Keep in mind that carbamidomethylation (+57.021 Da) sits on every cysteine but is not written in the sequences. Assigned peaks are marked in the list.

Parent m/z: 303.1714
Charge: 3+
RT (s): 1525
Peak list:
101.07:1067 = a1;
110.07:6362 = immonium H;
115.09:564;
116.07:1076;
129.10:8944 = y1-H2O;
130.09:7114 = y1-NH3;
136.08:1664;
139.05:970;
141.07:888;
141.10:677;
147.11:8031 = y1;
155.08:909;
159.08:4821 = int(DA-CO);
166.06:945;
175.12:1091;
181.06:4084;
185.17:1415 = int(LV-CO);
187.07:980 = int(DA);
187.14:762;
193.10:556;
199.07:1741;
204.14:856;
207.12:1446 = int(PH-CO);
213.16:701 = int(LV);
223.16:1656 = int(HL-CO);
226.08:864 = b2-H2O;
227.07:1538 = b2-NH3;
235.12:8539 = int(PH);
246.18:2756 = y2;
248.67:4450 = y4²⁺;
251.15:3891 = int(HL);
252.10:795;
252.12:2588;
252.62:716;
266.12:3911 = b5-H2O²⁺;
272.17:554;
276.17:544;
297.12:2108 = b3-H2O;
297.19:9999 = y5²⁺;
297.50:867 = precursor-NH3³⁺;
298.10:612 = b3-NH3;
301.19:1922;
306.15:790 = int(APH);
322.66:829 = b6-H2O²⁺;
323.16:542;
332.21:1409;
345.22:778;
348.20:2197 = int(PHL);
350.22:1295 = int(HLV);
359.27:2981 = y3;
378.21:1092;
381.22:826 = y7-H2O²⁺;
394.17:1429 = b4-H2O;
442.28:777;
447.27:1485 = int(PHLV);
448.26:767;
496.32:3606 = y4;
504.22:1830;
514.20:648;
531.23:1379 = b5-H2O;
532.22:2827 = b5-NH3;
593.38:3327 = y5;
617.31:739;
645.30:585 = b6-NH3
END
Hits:
1. QDAPHLVK (prob. 99%)
Modifications: none
Calculated monoisotopic mass: 906.4923 Da
Mass error: +0.1 ppm
Intensity explained: 76%
Bond coverage: 5 of 7
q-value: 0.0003
Precursor neutral mass: 906.492 Da
Order not fixed by the main ion series: Q1-A3

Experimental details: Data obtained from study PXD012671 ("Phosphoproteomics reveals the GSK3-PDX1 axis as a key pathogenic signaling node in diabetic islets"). The study covers Homo sapiens and Mus musculus. Conditions of this sample: material: pancreatic islets. Digestion enzyme: trypsin. Data were collected with HCD fragmentation on Q Exactive.